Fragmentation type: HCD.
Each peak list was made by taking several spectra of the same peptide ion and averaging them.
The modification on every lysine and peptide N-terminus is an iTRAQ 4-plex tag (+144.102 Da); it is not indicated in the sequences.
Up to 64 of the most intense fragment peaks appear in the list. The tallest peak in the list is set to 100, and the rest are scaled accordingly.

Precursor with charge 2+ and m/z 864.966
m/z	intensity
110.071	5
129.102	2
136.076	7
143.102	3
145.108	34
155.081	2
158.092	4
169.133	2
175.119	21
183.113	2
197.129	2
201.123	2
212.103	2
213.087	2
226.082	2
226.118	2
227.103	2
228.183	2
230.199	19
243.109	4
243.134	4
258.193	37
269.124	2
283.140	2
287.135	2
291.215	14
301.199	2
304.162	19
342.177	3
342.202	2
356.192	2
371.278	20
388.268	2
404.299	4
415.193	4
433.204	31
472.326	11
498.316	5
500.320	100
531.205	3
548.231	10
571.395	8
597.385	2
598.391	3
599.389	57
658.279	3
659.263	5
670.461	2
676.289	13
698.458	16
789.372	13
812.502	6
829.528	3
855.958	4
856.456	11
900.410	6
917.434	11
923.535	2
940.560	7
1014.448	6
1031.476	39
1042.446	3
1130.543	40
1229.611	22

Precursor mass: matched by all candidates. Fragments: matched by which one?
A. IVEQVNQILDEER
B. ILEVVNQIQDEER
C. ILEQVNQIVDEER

Answer B: ILEVVNQIQDEER.

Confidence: confident
Peak labels: 145.11 is whole tag | 158.09 is y1-NH3 | 175.12 is y1 | 230.20 is a1 | 243.11 is internal NQ | 243.13 is internal LE | 258.19 is b1 | 287.14 is y2-NH3 | 304.16 is y2 | 342.18 is internal VNQ | 342.20 is internal LEV | 356.19 is internal NQI | 371.28 is b2 | 415.19 is y3-H2O | 433.20 is y3 | 472.33 is a3 | 500.32 is b3 | 531.21 is y4-NH3 | 548.23 is y4 | 571.40 is a4 | 599.39 is b4 | 658.28 is y5-H2O | 659.26 is y5-NH3 | 670.46 is a5 | 676.29 is y5 | 698.46 is b5 | 789.37 is y6 | 812.50 is b6 | 855.96 is p-H2O(2+) | 856.46 is p-NH3(2+) | 900.41 is y7-NH3 | 917.43 is y7 | 923.54 is b7-NH3 | 940.56 is b7 | 1014.45 is y8-NH3 | 1031.48 is y8 | 1130.54 is y9 | 1229.61 is y10